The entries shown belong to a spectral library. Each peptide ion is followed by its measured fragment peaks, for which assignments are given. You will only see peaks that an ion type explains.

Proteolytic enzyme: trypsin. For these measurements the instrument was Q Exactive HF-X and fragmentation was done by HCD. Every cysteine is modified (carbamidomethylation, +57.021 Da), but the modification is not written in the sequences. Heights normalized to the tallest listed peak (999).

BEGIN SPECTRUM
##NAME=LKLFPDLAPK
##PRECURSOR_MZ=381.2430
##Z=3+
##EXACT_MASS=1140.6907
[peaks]
'101.109','36' = immonium K
'120.083','558' = immonium F
'129.104','518' = y1-H2O
'130.088','98' = y1-NH3
'141.104','58' = int. AP-CO
'147.115','261' = y1
'169.100','55' = int. AP
'185.131','28' = int. LA
'213.090','232' = int. PD
'214.650','40' = y4++
'224.179','31' = b2-H2O
'226.158','172' = y2-H2O
'229.122','31' = int. DL
'233.168','216' = int. LF-CO
'242.189','139' = b2
'244.169','999' = y2
'261.163','99' = int. LF
'311.686','28' = y6-H2O++
'315.207','327' = y3
'320.691','213' = y6++
'326.175','55' = int. PDL
'337.264','55' = b3-H2O
'355.276','71' = b3
'357.719','30' = b6++
'360.159','43' = int. FPD
'389.260','130' = int. KLF
'397.213','68' = int. PDLA
'428.293','207' = y4
'474.352','41' = a4
'502.341','235' = b4
'514.818','32' = y9++
'525.310','37' = y5-H2O
'543.321','237' = y5
'622.362','31' = y6-H2O
'640.376','137' = y6
'714.429','148' = b6
'787.439','35' = y7
END SPECTRUM
Confidence: 99%

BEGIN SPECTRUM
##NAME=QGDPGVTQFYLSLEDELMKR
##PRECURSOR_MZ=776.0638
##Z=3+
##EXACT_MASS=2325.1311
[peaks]
'101.073','191' = a1
'120.082','651' = immonium F
'136.077','800' = immonium Y
'155.083','154' = int. PG
'169.063','193' = b2-NH3
'175.122','299' = y1
'186.090','262' = b2
'230.117','331' = int. TQ
'254.153','151' = int. PGV
'283.108','472' = b3-H2O
'284.090','407' = b3-NH3
'301.118','461' = b3
'377.186','181' = int. TQF
'381.145','226' = b4-NH3
'438.167','521' = b5-NH3
'536.252','170' = b6-H2O
'537.236','147' = b6-NH3
'547.348','148' = y4
'554.261','166' = b6
'560.796','218' = y9++
'630.335','187' = int. PGVTQF
'676.025','595' = y17+++
'690.349','246' = y11-NH3++
'765.364','195' = b8-H2O
'770.060','361' = prec-H2O+++
'772.403','250' = y12++
'791.417','304' = y6
'886.958','590' = y14++
'912.431','219' = b9-H2O
'920.462','546' = y7
'965.006','251' = y16++
'1013.532','951' = y17++
'1033.547','319' = y8
'1075.498','172' = b10-H2O
'1120.579','999' = y9
'1233.664','470' = y10
'1396.732','299' = y11
'1543.805','220' = y12
END SPECTRUM
Confidence: 99%

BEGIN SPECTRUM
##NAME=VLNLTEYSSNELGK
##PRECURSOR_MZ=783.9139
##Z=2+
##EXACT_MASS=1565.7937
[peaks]
'129.104','92' = y1-H2O
'136.078','442' = immonium Y
'147.115','108' = y1
'185.167','657' = a2
'186.125','55' = y2-H2O
'200.142','330' = int. LN-CO
'204.137','244' = y2
'213.163','578' = b2
'228.137','400' = int. LN
'231.099','52' = int. TE
'311.174','104' = int. NLT-H2O
'317.223','159' = y3
'327.207','999' = b3
'329.185','93' = int. NLT
'341.222','64' = int. LNL
'412.297','143' = a4
'428.255','47' = y4-H2O
'440.220','48' = y8-H2O++
'440.293','135' = b4
'446.266','72' = y4
'523.332','47' = b5-H2O
'541.344','57' = b5
'647.342','198' = y6
'652.375','51' = b6-H2O
'668.833','60' = y12-H2O++
'734.377','368' = y7
'775.404','68' = prec-NH3++
'897.442','554' = y8
'1008.478','74' = y9-H2O
'1026.487','532' = y9
'1109.521','59' = y10-H2O
'1127.535','948' = y10
'1240.621','233' = y11
'1337.645','66' = y12-NH3
'1354.667','320' = y12
END SPECTRUM
Confidence: 99%

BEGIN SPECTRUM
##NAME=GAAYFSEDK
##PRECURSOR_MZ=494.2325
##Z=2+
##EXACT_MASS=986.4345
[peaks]
'101.073','265' = a2
'102.057','62' = immonium E
'120.083','305' = immonium F
'129.068','110' = b2
'129.104','999' = y1-H2O
'130.088','196' = y1-NH3
'136.078','348' = immonium Y
'147.115','498' = y1
'200.106','52' = b3
'262.143','57' = y2
'478.220','70' = y4
'625.292','132' = y5
'788.356','74' = y6
END SPECTRUM
Confidence: 99%